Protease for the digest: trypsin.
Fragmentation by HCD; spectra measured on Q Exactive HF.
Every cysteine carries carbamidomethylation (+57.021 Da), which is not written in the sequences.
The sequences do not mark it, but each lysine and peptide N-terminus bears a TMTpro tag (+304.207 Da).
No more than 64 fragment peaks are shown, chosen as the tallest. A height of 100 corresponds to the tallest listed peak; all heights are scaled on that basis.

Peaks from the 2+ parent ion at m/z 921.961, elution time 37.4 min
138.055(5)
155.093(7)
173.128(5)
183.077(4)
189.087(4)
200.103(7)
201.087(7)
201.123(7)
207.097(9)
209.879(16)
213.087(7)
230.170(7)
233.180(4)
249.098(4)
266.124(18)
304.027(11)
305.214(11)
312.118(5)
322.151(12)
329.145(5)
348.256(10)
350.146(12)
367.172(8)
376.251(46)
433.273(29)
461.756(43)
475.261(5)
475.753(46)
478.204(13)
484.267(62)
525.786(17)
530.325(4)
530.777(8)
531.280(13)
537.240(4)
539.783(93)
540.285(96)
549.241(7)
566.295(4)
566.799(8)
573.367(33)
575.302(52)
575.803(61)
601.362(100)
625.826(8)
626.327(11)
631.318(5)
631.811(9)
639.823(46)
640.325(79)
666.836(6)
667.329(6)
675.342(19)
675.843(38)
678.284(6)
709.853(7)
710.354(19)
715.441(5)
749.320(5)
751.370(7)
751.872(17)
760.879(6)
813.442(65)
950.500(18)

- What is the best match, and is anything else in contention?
  AGPAPDHQAEASTVTS [secure]

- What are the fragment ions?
  173.128 int. TV-CO; 183.077 int. AE-H2O; 189.087 y2-H2O; 200.103 int. QA; 201.087 int. AE; 201.123 int. TV; 207.097 y2; 213.087 int. PD; 266.124 int. HQ; 305.214 intact tag; 329.145 int. QAE; 348.256 a1; 350.146 int. PDH; 376.251 b1; 433.273 b2; 478.204 int. PDHQ; 530.325 b3; 530.777 b8-H2O++; 539.783 b8++; 540.285 b8++ M+1; 549.241 int. PDHQA; 566.295 b9-H2O++; 573.367 a4; 575.302 b9++; 575.803 b9++ M+1; 601.362 b4; 639.823 b10++; 675.342 b11++; 678.284 int. PDHQAE; 709.853 b12-H2O++; 813.442 b6; 950.500 b7

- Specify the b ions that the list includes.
  b1, b2, b3, b4, b6, b7, b8, b9, b10 and b11.

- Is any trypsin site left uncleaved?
  Zero.

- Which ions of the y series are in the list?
  y2.

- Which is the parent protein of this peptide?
  Kininogen 1 (Kng2, Q5PQU1), residues 415 to 430.